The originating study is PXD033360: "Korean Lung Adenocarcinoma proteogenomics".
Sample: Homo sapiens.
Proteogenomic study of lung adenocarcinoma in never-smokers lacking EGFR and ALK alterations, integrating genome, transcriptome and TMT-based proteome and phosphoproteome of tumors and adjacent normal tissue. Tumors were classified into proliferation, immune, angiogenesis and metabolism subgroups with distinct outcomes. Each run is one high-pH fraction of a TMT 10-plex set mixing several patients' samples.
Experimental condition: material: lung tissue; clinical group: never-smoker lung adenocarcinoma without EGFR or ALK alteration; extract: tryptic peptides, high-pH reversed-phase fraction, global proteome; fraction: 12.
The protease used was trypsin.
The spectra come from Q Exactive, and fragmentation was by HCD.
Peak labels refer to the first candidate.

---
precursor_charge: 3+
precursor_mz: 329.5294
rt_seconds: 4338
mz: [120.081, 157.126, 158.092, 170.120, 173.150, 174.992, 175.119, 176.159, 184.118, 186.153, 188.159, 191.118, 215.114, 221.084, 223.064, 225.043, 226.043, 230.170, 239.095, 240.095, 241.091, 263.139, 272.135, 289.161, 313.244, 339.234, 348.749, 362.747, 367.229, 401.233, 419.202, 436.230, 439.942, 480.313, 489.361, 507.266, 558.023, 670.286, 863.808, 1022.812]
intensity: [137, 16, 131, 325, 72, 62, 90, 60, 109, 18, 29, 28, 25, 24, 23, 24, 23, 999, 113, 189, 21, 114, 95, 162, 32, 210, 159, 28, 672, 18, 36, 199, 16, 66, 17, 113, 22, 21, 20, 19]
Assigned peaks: 175.119 y1, 289.161 y3, 436.230 y4, 507.266 y5, 367.229 b1, 184.118 b1++, 480.313 b2, 158.092 y1-NH3, 215.114 y2-NH3, 272.135 y3-NH3, 419.202 y4-NH3, 339.234 a1, 120.081 F immonium, 230.170 cleaved tag
Likeliest peptide: [+229.1629]-HLAFGGR [confident]
Monoisotopic mass: 985.5660 Da; Precursor error: +0.3 ppm; Cleavages seen: 5 of 6; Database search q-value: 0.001